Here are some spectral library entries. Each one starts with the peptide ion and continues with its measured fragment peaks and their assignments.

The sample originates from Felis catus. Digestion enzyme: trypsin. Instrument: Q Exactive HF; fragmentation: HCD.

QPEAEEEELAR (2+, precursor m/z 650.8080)
102.055 25 imm(E)
110.072 13
129.103 28
130.050 10
136.076 100
147.113 18
155.082 12
157.097 10
175.072 14
175.119 23 y1
180.113 8
181.098 11
183.077 9
200.103 8
203.066 13
208.108 21 b2-H2O
209.092 15 b2-NH3
212.103 9
223.108 8
239.114 9
245.077 15
246.157 9 y2
272.124 10
278.153 14
279.098 9
338.135 21 b3-NH3
348.120 9
359.241 7 y3
374.118 16
399.162 20
488.286 7 y4
500.213 7
544.284 11
617.325 8 y5
641.800 36 parent-H2O 2+
746.367 14 y6
760.390 9
875.414 11 y7
946.449 8 y8
1075.493 13 y9
Chance of being right: 0.99